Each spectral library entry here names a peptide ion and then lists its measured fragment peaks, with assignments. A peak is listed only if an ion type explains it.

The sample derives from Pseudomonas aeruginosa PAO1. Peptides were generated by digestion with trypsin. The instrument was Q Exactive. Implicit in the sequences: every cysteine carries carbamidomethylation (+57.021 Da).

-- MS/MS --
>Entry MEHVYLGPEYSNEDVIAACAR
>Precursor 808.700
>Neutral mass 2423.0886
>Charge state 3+
m/z (Th),relative abundance,ion
158.092,81,y_1-NH3
175.119,152,y_1
246.155,120,y_2
398.149,388,b_3
477.223,417,y_4
497.214,139,b_4
548.258,1000,y_5
660.273,202,b_5
661.345,915,y_6
760.416,245,y_7
773.366,148,b_6
875.440,415,y_8
Confidence: very high, 99%

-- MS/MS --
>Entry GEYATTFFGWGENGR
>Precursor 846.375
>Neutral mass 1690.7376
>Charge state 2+
m/z (Th),relative abundance,ion
159.075,69,a_2
175.119,195,y_1
187.071,243,b_2
232.139,53,y_2
235.106,91,internal YA
346.182,220,y_3
350.133,540,b_3
532.250,457,y_5
605.261,66,b_6-H2O
718.326,304,y_6
775.345,801,y_7
922.413,1000,y_8
1069.477,566,y_9
1170.531,728,y_10
1271.570,609,y_11
1342.608,84,y_12
Confidence: very high, 99%